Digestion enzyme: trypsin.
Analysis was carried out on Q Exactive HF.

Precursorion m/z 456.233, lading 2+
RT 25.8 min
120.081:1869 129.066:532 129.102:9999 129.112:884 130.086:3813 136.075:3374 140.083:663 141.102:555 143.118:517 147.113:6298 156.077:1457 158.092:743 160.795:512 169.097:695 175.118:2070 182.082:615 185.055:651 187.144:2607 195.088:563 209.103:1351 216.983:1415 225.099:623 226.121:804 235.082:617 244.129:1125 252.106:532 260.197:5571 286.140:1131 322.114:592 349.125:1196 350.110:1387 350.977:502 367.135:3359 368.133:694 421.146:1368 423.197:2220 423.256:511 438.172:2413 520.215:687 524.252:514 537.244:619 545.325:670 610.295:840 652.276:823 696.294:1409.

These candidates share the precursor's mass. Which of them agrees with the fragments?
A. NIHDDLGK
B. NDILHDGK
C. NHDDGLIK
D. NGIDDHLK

C, peptide NHDDGLIK.

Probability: 90%
Assigned peaks: 129.102 [y1-H2O], 130.086 [y1-NH3], 147.113 [y1], 235.082 [b2-NH3], 252.106 [b2], 260.197 [y2], 286.140 [int(DGL)], 349.125 [b3-H2O], 350.110 [b3-NH3], 367.135 [b3], 545.325 [y5], 652.276 [b6]